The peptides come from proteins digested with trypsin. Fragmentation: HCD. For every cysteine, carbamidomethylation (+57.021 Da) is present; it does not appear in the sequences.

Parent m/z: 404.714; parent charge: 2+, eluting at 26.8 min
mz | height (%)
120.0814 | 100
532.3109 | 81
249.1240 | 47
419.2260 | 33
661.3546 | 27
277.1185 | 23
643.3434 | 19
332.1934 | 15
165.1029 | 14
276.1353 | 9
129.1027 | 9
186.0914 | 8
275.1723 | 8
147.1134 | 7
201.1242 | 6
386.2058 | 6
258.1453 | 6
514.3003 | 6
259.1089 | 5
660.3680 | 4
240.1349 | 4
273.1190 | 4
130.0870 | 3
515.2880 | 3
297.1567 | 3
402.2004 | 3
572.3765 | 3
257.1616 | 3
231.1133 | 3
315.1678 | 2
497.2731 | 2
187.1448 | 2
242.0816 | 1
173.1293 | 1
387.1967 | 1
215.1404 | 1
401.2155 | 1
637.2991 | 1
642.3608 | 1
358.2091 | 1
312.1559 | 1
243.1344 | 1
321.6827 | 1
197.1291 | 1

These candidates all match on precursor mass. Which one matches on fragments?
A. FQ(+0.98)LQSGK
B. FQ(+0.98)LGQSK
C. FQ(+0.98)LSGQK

Candidate C, FQ(+0.98)LSGQK. The b and y ion matches total 5 for A, 5 for B and 7 for C.

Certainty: 0.90
Other possibilities: FQLSGQK via the M+1 peak (0.10)
Fragment annotation under the best match: imm F = 120.0814, y1-H2O = 129.1027, y1-NH3 = 130.0870, y1 = 147.1134, int LS-CO = 173.1293, int LS = 201.1242, int Q(+0.98)L-CO = 215.1404, int Q(+0.98)L = 243.1344, a2 = 249.1240, y2-H2O = 257.1616, y2-NH3 = 258.1453, b2-H2O = 259.1089, int SGQ = 273.1190, y2 = 275.1723, b2 = 277.1185, y3-NH3 = 315.1678, y3 = 332.1934, int LSGQ = 386.2058, y4-H2O = 401.2155, y4-NH3 = 402.2004, y4 = 419.2260, y5-H2O = 514.3003, y5-NH3 = 515.2880, y5 = 532.3109, y6-H2O = 643.3434, y6 = 661.3546